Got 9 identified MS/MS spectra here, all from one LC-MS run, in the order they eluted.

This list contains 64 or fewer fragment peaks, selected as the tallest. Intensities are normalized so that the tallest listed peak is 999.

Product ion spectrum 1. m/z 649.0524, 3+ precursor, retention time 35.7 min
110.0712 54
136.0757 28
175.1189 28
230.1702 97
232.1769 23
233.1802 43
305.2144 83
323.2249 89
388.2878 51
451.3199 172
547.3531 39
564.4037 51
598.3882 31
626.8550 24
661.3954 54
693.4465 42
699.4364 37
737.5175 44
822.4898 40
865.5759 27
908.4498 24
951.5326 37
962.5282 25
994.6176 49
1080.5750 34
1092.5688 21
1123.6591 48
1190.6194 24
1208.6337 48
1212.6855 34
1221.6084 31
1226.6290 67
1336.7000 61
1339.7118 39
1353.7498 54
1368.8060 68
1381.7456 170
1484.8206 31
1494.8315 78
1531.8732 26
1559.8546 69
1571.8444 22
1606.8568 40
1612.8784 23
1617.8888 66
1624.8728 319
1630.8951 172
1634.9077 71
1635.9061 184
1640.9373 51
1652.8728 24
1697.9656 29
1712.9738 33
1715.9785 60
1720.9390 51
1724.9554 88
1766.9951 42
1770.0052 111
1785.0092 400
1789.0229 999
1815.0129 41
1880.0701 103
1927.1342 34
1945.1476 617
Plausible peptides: {"(tmtpro)-K(tmtpro)QEEEEIK(tmtpro)": 0.90, "(tmtpro)-K(tmtpro)QEEEELK(tmtpro)": 0.05}
These differ only by I and L, which have the same mass.
Modified residues: a TMTpro tag on the N-terminus, a TMTpro tag on K1 and a TMTpro tag on K8
Molecular formula: C67[13C]21H148N14[15N]6O27
Backbone bonds with an ion: 7 of 7
Observed mass: 1944.135 Da
Labelled peaks for the first candidate:
* 1945.1476 = parent
* 451.3199 = y1
* 1381.7456 = b6
* 305.2144 = cleaved tag
* 1494.8315 = b7
* 1353.7498 = a6
* 564.4037 = y2
* 994.6176 = b3
* 1123.6591 = b4
* 1208.6337 = y7
* 737.5175 = b1
* 693.4465 = y3
* 822.4898 = y4
* 951.5326 = y5
* 1080.5750 = y6
* 865.5759 = b2
* 1190.6194 = y7-H2O
* 626.8550 = b5^2

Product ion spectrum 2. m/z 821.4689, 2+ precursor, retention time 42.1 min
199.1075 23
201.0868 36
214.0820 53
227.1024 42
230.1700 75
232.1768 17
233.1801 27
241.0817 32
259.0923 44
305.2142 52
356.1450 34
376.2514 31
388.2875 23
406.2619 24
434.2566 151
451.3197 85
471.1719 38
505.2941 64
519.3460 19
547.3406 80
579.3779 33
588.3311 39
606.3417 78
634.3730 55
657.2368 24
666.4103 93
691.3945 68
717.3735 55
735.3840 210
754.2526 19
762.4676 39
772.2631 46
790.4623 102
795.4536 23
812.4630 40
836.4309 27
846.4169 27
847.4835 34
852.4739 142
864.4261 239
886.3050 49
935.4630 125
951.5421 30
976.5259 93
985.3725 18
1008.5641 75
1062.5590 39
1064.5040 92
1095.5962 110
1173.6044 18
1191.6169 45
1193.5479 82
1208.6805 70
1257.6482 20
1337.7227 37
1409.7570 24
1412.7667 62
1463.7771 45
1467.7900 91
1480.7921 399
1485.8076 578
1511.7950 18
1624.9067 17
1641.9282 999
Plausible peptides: {"(tmtpro)-EISGVGESQK(tmtpro)": 0.99}
Modified residues: a TMTpro tag on the N-terminus and a TMTpro tag on K10
Molecular formula: C58[13C]14H122N14[15N]4O24
Backbone bonds with an ion: 9 of 9
Observed mass: 1640.923 Da
Labelled peaks:
* 1641.9282 = parent
* 434.2566 = b1
* 852.4739 = y5
* 1095.5962 = y8
* 790.4623 = b5
* 976.5259 = b7
* 666.4103 = y3
* 451.3197 = y1
* 547.3406 = b2
* 1008.5641 = y7
* 1208.6805 = y9
* 691.3945 = b4
* 634.3730 = b3
* 305.2142 = cleaved tag
* 1191.6169 = b9
* 812.4630 = parent-H2O^2
* 762.4676 = a5
* 847.4835 = b6
* 579.3779 = y2
* 951.5421 = y6
* 406.2619 = a1
* 795.4536 = y4
* 519.3460 = a2
* 1173.6044 = b9-H2O

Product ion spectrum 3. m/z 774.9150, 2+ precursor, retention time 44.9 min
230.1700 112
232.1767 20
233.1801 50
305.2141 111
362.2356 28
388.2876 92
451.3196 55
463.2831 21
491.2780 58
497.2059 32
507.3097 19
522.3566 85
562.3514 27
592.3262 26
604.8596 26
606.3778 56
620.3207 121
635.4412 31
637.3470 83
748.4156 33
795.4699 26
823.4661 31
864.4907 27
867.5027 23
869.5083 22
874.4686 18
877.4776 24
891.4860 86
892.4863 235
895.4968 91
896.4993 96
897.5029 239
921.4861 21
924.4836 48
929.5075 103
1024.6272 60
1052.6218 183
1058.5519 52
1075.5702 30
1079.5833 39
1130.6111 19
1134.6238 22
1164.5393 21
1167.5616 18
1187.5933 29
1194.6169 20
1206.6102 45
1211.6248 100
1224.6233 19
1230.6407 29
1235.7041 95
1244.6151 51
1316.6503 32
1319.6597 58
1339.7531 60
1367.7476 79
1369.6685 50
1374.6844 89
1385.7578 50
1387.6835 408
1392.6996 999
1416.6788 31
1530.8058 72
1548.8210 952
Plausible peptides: {"(tmtpro)-GEEK(tmtpro)PSMY": 0.90}
Modified residues: a TMTpro tag on the N-terminus and a TMTpro tag on K4
Molecular formula: C56[13C]14H111N11[15N]4O21S
Backbone bonds with an ion: 5 of 7
Observed mass: 1547.815 Da
Labelled peaks:
* 1548.8210 = parent
* 1052.6218 = b4
* 620.3207 = b3
* 305.2141 = cleaved tag
* 929.5075 = y5
* 1367.7476 = b7
* 1024.6272 = a4
* 1339.7531 = a7
* 491.2780 = b2
* 1058.5519 = y6
* 497.2059 = y4
* 1187.5933 = y7
* 362.2356 = b1
* 592.3262 = a3
* 463.2831 = a2

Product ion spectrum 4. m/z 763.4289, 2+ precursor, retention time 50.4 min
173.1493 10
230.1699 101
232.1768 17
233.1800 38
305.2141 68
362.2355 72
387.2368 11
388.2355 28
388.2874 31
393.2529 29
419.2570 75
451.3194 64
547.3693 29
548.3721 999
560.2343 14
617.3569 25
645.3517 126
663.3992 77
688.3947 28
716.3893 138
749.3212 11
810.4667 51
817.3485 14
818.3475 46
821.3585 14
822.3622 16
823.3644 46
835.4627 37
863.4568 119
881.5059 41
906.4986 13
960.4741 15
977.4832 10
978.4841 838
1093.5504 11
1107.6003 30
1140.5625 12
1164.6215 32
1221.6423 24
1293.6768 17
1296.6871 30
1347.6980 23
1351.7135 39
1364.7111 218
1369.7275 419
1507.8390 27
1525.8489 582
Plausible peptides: {"(tmtpro)-GGPEAFDPK(tmtpro)": 0.99}
Modified residues: a TMTpro tag on the N-terminus and a TMTpro tag on K9
Molecular formula: C57[13C]14H110N12[15N]4O20
Backbone bonds with an ion: 7 of 8
Observed mass: 1524.843 Da
Labelled peaks:
* 548.3721 = y2
* 978.4841 = b7
* 1525.8489 = parent
* 716.3893 = b5
* 645.3517 = b4
* 863.4568 = b6
* 663.3992 = y3
* 419.2570 = b2
* 362.2355 = b1
* 305.2141 = cleaved tag
* 451.3194 = y1
* 810.4667 = y4
* 881.5059 = y5
* 835.4627 = a6
* 1164.6215 = y8
* 1107.6003 = y7
* 688.3947 = a5
* 617.3569 = a4
* 960.4741 = b7-H2O
* 560.2343 = internal PEAFD

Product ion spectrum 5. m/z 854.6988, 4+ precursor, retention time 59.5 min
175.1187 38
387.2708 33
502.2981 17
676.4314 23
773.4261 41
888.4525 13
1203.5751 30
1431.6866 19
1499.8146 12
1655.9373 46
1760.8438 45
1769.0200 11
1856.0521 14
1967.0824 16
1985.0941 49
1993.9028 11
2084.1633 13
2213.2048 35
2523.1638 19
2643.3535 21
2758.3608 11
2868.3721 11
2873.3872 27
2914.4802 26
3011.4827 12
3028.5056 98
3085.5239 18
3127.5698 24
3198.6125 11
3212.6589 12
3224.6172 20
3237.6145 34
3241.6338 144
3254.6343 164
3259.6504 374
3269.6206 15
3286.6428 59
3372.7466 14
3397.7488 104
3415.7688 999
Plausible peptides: {"(tmtpro)-RK(tmtpro)PNYSSVDLSEVEWEDRDDVLR": 0.99}
Modified residues: a TMTpro tag on the N-terminus and a TMTpro tag on K2
Molecular formula: C136[13C]14H237N37[15N]4O49
Backbone bonds with an ion: 12 of 22
Observed mass: 3414.766 Da
Labelled peaks:
* 3415.7688 = parent
* 3241.6338 = b22
* 1985.0941 = b12
* 1655.9373 = b9
* 1760.8438 = y14
* 773.4261 = y6
* 175.1187 = y1
* 2213.2048 = b14
* 387.2708 = y3
* 1203.5751 = y9
* 2914.4802 = b19
* 2643.3535 = b17
* 3224.6172 = b22-NH3
* 2523.1638 = y21
* 1431.6866 = y11
* 502.2981 = y4
* 1967.0824 = b12-H2O
* 1856.0521 = b11
* 888.4525 = y7
* 2084.1633 = b13
* 3011.4827 = b20-H2O
* 1769.0200 = b10

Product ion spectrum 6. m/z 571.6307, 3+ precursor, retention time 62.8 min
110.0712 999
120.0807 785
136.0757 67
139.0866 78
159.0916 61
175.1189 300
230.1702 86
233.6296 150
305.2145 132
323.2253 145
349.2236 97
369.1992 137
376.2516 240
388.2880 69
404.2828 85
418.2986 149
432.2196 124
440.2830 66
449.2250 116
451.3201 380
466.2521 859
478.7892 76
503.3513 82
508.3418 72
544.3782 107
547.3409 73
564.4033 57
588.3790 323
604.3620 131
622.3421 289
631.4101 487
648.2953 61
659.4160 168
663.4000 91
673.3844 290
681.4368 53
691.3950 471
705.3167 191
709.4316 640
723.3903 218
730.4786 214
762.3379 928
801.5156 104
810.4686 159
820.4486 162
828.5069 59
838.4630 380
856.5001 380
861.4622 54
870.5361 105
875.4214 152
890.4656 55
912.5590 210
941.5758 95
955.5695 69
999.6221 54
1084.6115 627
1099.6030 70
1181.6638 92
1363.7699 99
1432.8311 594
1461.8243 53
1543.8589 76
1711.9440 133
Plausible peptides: {"(tmtpro)-LEGSFLGGSEAGER": 0.99}
Modified residues: a TMTpro tag on the N-terminus
Molecular formula: C67[13C]7H118N18[15N]2O26
Backbone bonds with an ion: 10 of 13
Observed mass: 1711.870 Da
Labelled peaks:
* 762.3379 = y8
* 120.0807 = F immonium
* 691.3950 = b4
* 838.4630 = b5
* 175.1189 = y1
* 673.3844 = b4-H2O
* 705.3167 = y7
* 820.4486 = b5-H2O
* 810.4686 = a5
* 875.4214 = y9
* 418.2986 = b1
* 305.2145 = cleaved tag
* 604.3620 = b3
* 432.2196 = y4
* 663.4000 = a4
* 547.3409 = b2
* 648.2953 = y6

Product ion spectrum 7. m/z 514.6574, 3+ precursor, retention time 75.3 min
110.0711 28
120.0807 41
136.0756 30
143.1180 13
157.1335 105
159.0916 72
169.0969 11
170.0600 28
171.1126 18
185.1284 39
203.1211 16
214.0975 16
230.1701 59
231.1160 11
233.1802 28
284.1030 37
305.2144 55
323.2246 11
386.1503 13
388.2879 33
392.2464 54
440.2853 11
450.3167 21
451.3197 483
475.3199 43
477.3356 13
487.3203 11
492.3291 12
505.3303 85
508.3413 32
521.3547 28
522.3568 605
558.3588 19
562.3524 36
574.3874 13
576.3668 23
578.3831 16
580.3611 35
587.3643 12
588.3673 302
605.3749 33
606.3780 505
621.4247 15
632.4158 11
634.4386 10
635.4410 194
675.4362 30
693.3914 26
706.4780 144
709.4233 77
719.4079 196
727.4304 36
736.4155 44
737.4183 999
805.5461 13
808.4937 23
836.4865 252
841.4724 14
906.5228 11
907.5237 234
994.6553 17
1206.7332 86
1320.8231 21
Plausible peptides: {"(tmtpro)-SLTMVALAK(tmtpro)": 0.99}
Modified residues: a TMTpro tag on the N-terminus and a TMTpro tag on K9
Molecular formula: C57[13C]14H126N12[15N]4O18S
Backbone bonds with an ion: 8 of 8
Observed mass: 1540.950 Da
Labelled peaks:
* 737.4183 = b4
* 522.3568 = y2
* 606.3780 = b3
* 451.3197 = y1
* 588.3673 = b3-H2O
* 836.4865 = b5
* 907.5237 = b6
* 719.4079 = b4-H2O
* 635.4410 = y3
* 706.4780 = y4
* 157.1335 = internal AL-CO
* 505.3303 = b2
* 709.4233 = a4
* 305.2144 = cleaved tag
* 392.2464 = b1
* 185.1284 = internal AL
* 808.4937 = a5
* 171.1126 = internal VA
* 203.1211 = internal MV-CO
* 578.3831 = a3
* 143.1180 = internal VA-CO
* 805.5461 = y5
* 477.3356 = a2
* 487.3203 = b2-H2O
* 231.1160 = internal MV

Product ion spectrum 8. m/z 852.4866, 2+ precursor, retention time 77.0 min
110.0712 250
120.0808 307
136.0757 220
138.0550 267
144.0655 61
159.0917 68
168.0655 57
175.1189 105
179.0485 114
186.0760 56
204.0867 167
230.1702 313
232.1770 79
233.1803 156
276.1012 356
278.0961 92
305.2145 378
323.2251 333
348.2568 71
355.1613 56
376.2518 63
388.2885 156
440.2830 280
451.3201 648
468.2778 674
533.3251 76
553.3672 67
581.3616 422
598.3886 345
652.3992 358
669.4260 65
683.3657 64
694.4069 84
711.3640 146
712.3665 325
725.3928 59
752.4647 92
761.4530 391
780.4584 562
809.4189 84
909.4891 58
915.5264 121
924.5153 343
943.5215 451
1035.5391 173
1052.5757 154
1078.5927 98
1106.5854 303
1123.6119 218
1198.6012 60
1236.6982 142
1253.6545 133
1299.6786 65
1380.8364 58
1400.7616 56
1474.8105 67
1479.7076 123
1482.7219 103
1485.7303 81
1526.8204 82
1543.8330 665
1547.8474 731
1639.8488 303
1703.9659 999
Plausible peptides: {"(tmtpro)-YLAQYYFK(tmtpro)": 0.99}
Modified residues: a TMTpro tag on the N-terminus and a TMTpro tag on K8
Molecular formula: C72[13C]14H124N12[15N]4O19
Backbone bonds with an ion: 7 of 7
Observed mass: 1702.959 Da
Labelled peaks:
* 1703.9659 = parent
* 468.2778 = b1
* 451.3201 = y1
* 780.4584 = b4
* 943.5215 = b5
* 581.3616 = b2
* 761.4530 = y3
* 305.2145 = cleaved tag
* 652.3992 = b3
* 598.3886 = y2
* 924.5153 = y4
* 120.0808 = F immonium
* 1106.5854 = b6
* 440.2830 = a1
* 136.0757 = Y immonium
* 1123.6119 = y6
* 1035.5391 = y5-NH3
* 1052.5757 = y5
* 1236.6982 = y7
* 1253.6545 = b7
* 915.5264 = a5
* 1078.5927 = a6
* 752.4647 = a4
* 553.3672 = a2

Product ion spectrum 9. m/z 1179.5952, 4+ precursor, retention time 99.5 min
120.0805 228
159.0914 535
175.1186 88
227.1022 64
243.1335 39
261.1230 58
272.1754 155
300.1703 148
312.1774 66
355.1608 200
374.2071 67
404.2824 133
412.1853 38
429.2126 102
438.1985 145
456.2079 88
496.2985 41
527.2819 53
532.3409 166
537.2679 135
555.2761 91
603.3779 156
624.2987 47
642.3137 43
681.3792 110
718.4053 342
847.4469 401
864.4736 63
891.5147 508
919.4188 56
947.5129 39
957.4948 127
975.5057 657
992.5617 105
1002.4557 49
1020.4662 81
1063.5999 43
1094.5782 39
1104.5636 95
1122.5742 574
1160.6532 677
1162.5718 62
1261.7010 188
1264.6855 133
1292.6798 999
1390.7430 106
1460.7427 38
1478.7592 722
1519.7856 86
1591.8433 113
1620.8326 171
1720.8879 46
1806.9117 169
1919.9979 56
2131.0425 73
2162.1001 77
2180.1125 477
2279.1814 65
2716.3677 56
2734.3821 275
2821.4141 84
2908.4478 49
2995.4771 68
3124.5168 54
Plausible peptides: {"(tmtpro)-VQADEQFGIWLESSSPEQTVPYLWTEETPATPIGQAIHR": 0.99}
Modified residues: a TMTpro tag on the N-terminus
Molecular formula: C207[13C]7H321N51[15N]2O67
Backbone bonds with an ion: 30 of 38
Observed mass: 4714.352 Da
Labelled peaks:
* 1292.6798 = b9
* 1478.7592 = b10
* 1160.6532 = y11
* 975.5057 = b6
* 1122.5742 = b7
* 159.0914 = W immonium
* 891.5147 = y8
* 2180.1125 = y19
* 847.4469 = b5
* 718.4053 = b4
* 2734.3821 = y24
* 120.0805 = F immonium
* 355.1608 = internal PEQ
* 1261.7010 = y12
* 1620.8326 = y15
* 1806.9117 = y16
* 532.3409 = b2
* 603.3779 = b3
* 272.1754 = internal IW-CO
* 300.1703 = internal IW
* 404.2824 = b1
* 1264.6855 = a9
* 957.4948 = b6-H2O
* 1591.8433 = b11
* 681.3792 = y6
* 1390.7430 = y13
* 992.5617 = y9
* 429.2126 = internal WLE
* 1104.5636 = b7-H2O
* 555.2761 = internal PEQTV
* 456.2079 = internal PEQT
* 175.1186 = y1
* 1519.7856 = y14
* 2821.4141 = y25
* 2162.1001 = y19-H2O
* 2995.4771 = y27
* 374.2071 = internal PYL
* 312.1774 = y2
* 2279.1814 = y20
* 227.1022 = internal PE
* 1162.5718 = b8-NH3
* 261.1230 = internal PY
* 2716.3677 = y24-H2O
* 1919.9979 = y17
* 3124.5168 = y28
* 2908.4478 = y26
* 1720.8879 = b12
* 1063.5999 = y10
* 496.2985 = y4
* 1094.5782 = a7
* 243.1335 = internal LE
* 947.5129 = a6
* 1460.7427 = b10-H2O

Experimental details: The material is from Rattus norvegicus. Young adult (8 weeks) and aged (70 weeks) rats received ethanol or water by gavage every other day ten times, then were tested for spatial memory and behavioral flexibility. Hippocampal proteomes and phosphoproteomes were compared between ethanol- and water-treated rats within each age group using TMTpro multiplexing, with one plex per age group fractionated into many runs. Conditions of this sample: material: hippocampus; time: young adult (8 weeks old at start); tmt mix: ethanol gavage and water gavage rats; fraction: 21. Digestion enzyme: trypsin. Spectra from Q Exactive HF.